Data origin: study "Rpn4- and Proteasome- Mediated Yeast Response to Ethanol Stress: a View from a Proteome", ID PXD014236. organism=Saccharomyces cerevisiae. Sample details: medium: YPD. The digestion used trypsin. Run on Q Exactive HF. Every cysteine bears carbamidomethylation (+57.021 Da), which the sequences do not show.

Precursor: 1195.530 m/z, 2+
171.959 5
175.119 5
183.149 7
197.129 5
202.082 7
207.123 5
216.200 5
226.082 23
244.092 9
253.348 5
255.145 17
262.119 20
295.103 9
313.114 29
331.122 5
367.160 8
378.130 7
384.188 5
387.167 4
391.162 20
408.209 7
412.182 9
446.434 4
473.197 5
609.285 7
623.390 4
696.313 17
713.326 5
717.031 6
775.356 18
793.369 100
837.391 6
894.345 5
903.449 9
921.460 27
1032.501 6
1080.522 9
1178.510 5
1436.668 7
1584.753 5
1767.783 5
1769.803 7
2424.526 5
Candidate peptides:
  ENSVDDFFSNWQKPSSNSSSK, 90%
Modifications: none; Formula: C102H148N28O39; Backbone bonds with an ion: 8 of 20; Order taken from the database: E1-N2, V4-F8, S9-Q12, S16-N17, S18-K21
Explained peaks: int NS = 202.08 | b2-H2O = 226.08 | b2 = 244.09 | b3-H2O = 313.11 | b3 = 331.12 | int DDF = 378.13 | y4 = 408.21 | b4-H2O = 412.18 | int PSSNS = 473.20 | y6 = 609.29 | y7 = 696.31 | y8-H2O = 775.36 | y8 = 793.37 | y9-H2O = 903.45 | y9 = 921.46 | y10-NH3 = 1032.50 | y13 = 1436.67